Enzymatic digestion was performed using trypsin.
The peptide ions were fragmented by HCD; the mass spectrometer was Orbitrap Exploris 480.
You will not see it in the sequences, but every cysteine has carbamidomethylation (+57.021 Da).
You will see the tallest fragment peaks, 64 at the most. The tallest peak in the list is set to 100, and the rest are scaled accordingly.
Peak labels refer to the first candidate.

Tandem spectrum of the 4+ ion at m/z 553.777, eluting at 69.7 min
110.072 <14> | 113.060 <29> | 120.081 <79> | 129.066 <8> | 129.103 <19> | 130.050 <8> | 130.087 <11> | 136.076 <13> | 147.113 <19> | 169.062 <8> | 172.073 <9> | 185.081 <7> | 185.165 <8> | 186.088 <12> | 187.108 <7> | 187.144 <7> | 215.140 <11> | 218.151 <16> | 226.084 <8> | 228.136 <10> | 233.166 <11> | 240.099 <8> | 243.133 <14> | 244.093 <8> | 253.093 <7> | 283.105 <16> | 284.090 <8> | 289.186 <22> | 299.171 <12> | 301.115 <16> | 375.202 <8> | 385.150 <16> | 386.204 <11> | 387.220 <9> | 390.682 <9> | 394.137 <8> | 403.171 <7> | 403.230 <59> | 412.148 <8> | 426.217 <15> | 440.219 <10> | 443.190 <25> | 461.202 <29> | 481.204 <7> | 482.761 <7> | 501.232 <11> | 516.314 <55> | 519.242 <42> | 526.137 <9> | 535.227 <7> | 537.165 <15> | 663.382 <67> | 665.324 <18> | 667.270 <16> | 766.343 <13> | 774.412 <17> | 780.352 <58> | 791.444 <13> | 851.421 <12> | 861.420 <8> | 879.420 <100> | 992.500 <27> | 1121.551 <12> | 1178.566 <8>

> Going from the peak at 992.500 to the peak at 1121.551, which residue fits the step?
Observed 129.051, residue mass 129.043, matched to glutamate (E).

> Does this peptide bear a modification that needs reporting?
Yes, namely deamidation on N5.

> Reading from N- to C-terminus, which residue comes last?
Lysine, symbol K.

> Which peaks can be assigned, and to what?
y1 +K (147.113); y2 +A (218.151); y3 +A (289.186); y4 +N (403.230); y5 +I (516.314); y6 +F (663.382); y7 +Q (791.444); b6 (665.324); b7 +D (780.352); b7++ (390.682); b8 +V (879.420); b8++ (440.219); b9 +L (992.500); b10 +E (1121.551); b11 +G (1178.566); y1-H2O (129.103); y1-NH3 (130.087); y4-NH3 (386.204); y7-NH3 (774.412); b8-H2O (861.420); b14-H2O++ (766.343); a8 (851.421); internal GN (172.073); internal NA (186.088); internal LE-CO (215.140); internal NE-H2O (226.084); internal IN (228.136); internal LE (243.133); internal NE (244.093); internal HN(+0.98) (253.093); internal EGN-H2O (283.105); internal INA (299.171); internal EGN (301.115); internal FIN (375.202); internal HN(+0.98)ID (481.204); Imm-H (110.072); Imm-F (120.081)

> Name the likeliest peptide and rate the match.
{"LGEHN(+0.98)IDVLEGNEQFINAAK": 0.90}

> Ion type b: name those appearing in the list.
b6, b7, b8, b9, b10 and b11.